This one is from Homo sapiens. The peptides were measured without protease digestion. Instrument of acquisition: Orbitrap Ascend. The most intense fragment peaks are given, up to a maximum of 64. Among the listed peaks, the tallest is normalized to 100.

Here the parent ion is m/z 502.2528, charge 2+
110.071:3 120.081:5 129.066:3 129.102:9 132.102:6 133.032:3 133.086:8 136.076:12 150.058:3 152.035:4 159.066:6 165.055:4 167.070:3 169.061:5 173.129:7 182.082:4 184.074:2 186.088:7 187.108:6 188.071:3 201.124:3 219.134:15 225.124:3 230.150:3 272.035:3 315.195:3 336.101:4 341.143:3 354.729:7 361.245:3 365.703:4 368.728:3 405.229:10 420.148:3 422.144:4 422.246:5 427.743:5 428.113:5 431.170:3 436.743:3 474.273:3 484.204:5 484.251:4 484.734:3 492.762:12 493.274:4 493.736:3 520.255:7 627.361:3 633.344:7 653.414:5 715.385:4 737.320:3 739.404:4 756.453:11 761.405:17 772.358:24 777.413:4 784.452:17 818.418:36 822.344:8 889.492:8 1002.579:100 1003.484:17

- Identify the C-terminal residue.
  Residue: methionine (M).

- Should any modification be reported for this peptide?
  Modifications to report: none.

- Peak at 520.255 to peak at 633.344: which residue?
  Spacing 113.089 -> leucine or isoleucine (L/I), residue mass 113.084.

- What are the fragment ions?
  150.058 is y1 | 405.229 is y3 | 520.255 is y4 | 633.344 is y5 | 761.405 is y6 | 818.418 is y7 | 186.088 is b2 | 484.251 is b5 | 169.061 is b2-NH3 | 493.736 is prec-NH3 2+

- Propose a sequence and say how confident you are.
  GQGQLDVRM, confident

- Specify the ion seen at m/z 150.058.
  What appears at m/z 150.058 is y1, namely the last residue (M), charge 1+.

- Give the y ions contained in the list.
  y1, y3, y4, y5, y6 and y7.